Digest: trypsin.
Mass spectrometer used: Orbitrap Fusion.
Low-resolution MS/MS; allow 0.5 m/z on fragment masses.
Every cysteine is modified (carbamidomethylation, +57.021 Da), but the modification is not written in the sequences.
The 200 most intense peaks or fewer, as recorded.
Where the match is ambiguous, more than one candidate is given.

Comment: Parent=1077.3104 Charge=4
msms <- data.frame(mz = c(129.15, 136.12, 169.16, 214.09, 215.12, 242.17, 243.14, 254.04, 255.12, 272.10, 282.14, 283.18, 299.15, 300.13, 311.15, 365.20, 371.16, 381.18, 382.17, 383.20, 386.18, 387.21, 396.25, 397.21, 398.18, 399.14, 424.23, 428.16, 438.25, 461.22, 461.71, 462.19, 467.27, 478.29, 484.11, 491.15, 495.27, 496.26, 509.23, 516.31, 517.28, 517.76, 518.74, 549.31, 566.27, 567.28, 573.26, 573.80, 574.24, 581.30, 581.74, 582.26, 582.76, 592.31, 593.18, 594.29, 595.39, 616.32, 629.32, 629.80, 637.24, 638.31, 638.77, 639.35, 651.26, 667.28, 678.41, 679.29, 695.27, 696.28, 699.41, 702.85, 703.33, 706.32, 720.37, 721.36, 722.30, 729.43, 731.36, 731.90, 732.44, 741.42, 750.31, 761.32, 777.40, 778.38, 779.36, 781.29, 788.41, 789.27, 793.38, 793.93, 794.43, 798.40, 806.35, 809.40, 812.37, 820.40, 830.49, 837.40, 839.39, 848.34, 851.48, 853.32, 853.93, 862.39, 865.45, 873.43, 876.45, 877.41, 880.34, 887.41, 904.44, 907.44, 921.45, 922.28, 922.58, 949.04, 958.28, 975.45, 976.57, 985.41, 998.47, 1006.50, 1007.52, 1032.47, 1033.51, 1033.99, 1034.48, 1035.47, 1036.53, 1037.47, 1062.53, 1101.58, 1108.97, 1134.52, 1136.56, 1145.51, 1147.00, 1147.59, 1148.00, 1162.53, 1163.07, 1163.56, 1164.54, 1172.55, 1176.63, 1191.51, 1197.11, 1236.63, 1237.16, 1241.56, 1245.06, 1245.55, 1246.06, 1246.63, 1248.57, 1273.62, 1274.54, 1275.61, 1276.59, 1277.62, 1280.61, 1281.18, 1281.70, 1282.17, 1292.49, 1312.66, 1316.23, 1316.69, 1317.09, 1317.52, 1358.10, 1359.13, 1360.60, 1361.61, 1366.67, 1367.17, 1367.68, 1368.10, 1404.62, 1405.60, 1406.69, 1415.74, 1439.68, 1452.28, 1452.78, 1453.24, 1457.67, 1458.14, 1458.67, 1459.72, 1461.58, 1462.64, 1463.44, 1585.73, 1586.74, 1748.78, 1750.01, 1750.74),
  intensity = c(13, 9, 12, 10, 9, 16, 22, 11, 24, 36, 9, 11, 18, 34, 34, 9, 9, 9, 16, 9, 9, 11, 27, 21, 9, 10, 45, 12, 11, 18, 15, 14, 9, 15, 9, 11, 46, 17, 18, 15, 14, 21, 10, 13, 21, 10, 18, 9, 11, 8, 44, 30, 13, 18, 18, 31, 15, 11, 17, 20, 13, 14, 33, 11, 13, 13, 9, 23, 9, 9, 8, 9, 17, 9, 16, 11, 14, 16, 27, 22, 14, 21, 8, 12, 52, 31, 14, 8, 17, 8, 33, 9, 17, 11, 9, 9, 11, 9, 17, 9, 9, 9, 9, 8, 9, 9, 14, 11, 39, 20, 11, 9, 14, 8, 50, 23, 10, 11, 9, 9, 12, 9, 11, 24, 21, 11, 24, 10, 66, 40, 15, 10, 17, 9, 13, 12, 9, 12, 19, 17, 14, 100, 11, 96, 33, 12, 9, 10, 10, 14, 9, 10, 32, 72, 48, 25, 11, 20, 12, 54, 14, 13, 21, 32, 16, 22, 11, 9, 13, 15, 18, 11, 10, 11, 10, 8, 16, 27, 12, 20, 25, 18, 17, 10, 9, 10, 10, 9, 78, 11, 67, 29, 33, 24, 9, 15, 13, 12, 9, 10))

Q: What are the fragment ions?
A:
| m/z | ion |
|---|---|
| 491.15 | y4 |
| 592.31 | y5 |
| 720.37 | y6 |
| 777.40 | y7 |
| 876.45 | y8 |
| 975.45 | y9 |
| 1062.53 | y10 |
| 1176.63 | y11 |
| 1273.62 | y12 |
| 1360.60 | y13 |
| 1457.67 | y14 |
| 1585.73 | y15 |
| 1748.78 | y16 |
| 1033.51 | y19²⁺ |
| 1245.55 | y23²⁺ |
| 1280.61 | y24²⁺ |
| 1316.23 | y25²⁺ |
| 1366.67 | y26²⁺ |
| 272.10 | b2 |
| 516.31 | b4 |
| 679.29 | b5 |
| 793.38 | b6 |
| 921.45 | b7 |
| 461.22 | b7²⁺ |
| 1034.48 | b8 |
| 517.76 | b8²⁺ |
| 1162.53 | b9 |
| 581.74 | b9²⁺ |
| 1275.61 | b10 |
| 638.77 | b10²⁺ |
| 1404.62 | b11 |
| 702.85 | b11²⁺ |
| 1461.58 | b12 |
| 731.36 | b12²⁺ |
| 386.18 | y3-H2O |
| 387.21 | y3-NH3 |
| 1439.68 | y14-H2O |
| 255.12 | b2-NH3 |
| 1145.51 | b9-NH3 |
| 136.12 | imm. Y |
| 778.38 | y7 isotope |
| 877.41 | y8 isotope |
| 922.28 | b7 isotope |
| 1035.47 | b8 isotope |
| 1274.54 | y12 isotope |
| 1276.59 | b10 isotope |
| 1361.61 | y13 isotope |
| 1405.60 | b11 isotope |
| 1462.64 | b12 isotope |
| 1586.74 | y15 isotope |

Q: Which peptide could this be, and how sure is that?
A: DRPFYNQLQLEGITAAPVNIAVFYKPSPNSVVGQTSQEK [99%]

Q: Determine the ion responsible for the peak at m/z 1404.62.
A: m/z 1404.62, ion b11, the first 11 residues (DRPFYNQLQLE), charge 1+.